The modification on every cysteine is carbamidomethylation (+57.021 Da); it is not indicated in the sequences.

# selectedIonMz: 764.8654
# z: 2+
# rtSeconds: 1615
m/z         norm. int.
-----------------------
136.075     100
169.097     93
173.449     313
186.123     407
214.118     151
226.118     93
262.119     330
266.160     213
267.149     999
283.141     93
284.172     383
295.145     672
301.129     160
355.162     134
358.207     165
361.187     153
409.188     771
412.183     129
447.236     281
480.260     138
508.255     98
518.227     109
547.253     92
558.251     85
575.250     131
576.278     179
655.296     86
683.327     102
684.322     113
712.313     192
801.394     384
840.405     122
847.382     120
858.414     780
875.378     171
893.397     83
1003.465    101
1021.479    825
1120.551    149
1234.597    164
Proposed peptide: FFNVYGPQEYHK - 0.99
Elemental formula: C74H97N17O19 | Calculated monoisotopic mass: 1527.7147 Da | Precursor mass error: +1.0 ppm | Backbone bonds with an ion: 8 of 11 | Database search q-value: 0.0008 | Protein: ADP-L-glycero-D-manno-heptose-6-epimerase (hldD, Q8RIA5) | Species: Fusobacterium nucleatum | Precursor neutral mass: 1527.716 Da | Residues the ladder does not order: P7-Q8, H11-K12
What each peak is:
267.149 → a2
1021.479 → y8
858.414 → y7
409.188 → b3
295.145 → b2
186.123 → int. NV-CO
801.394 → y6
284.172 → y2
262.119 → int. FN
447.236 → y3
266.160 → y2-H2O
576.278 → y4
1234.597 → y10
301.129 → int. YH
361.187 → int. FNV
214.118 → int. NV
1120.551 → y9
480.260 → a4
355.162 → int. PQE
412.183 → int. GPQE
840.405 → y7-H2O
518.227 → int. PQEY
1003.465 → y8-H2O
136.075 → immonium Y
508.255 → b4
283.141 → int. GPQ
226.118 → int. PQ

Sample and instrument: The specimen is from Fusobacterium nucleatum subsp. nucleatum ATCC 23726. The study maps the RNA landscape of Fusobacterium nucleatum and tests the regulatory sRNA FoxI by proteomics. Total protein or outer membrane fractions were analysed from bacteria carrying an empty vector, a FoxI overexpression plasmid, or a plasmid expressing the mutant FoxI-3C, with a gel region of interest analysed. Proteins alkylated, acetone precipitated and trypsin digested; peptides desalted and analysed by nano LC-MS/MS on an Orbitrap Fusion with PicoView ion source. Recorded for this sample: strain: ATCC 23726. Digest: trypsin. Fragmentation: HCD; instrument: Orbitrap Fusion.